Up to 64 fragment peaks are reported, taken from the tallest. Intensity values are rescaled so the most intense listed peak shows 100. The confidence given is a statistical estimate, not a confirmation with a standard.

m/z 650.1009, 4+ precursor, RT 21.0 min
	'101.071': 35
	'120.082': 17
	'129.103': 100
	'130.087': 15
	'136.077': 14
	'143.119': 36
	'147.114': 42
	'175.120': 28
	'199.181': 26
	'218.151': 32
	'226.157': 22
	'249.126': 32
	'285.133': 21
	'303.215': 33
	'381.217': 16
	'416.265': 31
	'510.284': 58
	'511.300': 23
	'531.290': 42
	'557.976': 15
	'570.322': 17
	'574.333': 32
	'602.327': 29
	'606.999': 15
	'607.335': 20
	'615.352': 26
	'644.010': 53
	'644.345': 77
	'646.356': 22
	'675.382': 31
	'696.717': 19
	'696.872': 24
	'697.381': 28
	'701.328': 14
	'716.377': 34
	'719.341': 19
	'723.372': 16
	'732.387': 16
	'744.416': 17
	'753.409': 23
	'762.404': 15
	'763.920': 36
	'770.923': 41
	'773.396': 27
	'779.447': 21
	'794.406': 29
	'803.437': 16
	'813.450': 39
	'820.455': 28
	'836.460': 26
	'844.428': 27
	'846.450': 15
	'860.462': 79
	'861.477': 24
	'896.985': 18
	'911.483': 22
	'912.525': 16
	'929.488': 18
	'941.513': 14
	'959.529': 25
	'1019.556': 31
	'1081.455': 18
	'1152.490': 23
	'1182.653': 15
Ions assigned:
ion	m/z
imm(Q)	101.071
a_2	143.119
y_1	175.120
y_4	416.265
y_15(3+)	510.284
y_5	531.290
y_6	602.327
y_7	716.377
b_14(2+)	763.920
y_8	773.396
b_8	813.450
y_9	844.428
b_9	941.513
b_11	1182.653
Putative peptide: GISLKADQQQIKTDVQAGNADAVAR (confidence 90%)
Modified residues: none; Molecular formula: C108H185N35O39; Theoretical neutral mass: 2596.3569 Da; Precursor error: +6.8 ppm; Backbone bonds with an ion: 12 of 24; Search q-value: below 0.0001; Protein match: Uncharacterized protein (DEACI_1047, A0A8S0WM92); Neutral mass: 2596.374 Da
Likely co-fragmented peptide: LLFHPQTGKLYGGQVVGQTGVDKR, charge 4, m/z 650.36; its peaks: y_2 303.215, y_5 574.333, y_6 675.382, y_8 860.462, y_9 959.529

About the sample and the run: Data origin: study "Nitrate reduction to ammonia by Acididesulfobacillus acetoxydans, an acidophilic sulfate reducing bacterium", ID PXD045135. Source species: Acididesulfobacillus acetoxydans. Recorded for this sample: strain: DSM 29876; material: cells; medium: anoxic basal medium with glycerol and yeast extract; time: mid-exponential phase; treatment: sulfate as electron acceptor (20 mM sulfate). Peptides were produced with trypsin as the protease. Instrument: Orbitrap Exploris 480, HCD.